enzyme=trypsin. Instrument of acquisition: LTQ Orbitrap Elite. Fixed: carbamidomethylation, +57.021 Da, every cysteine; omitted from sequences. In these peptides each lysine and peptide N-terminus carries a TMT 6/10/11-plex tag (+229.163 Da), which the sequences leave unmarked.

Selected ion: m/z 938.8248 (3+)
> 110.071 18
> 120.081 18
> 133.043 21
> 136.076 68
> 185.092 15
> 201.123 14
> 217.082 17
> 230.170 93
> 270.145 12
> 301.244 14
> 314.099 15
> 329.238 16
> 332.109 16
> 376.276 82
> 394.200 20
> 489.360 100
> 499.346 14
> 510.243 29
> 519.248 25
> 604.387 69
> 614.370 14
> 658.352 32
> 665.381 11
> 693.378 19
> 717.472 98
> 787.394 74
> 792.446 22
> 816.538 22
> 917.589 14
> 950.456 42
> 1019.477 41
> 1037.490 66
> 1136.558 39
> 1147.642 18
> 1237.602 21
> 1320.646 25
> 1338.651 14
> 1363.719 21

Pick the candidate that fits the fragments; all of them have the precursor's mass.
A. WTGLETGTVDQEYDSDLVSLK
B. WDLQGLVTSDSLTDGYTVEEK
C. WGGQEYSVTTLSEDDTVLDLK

(C)

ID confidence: 99%
Labelled peaks:
376.276  y1
489.360  y2
604.387  y3
717.472  y4
816.538  y5
917.589  y6
1147.642  y8
1363.719  y10
658.352  b4
787.394  b5
950.456  b6
1037.490  b7
1136.558  b8
1237.602  b9
1338.651  b10
1019.477  b7-H2O
1320.646  b10-H2O
201.123  int VT
217.082  int SE
314.099  int SED-H2O
332.109  int SED
136.076  imm Y
230.170  tag ion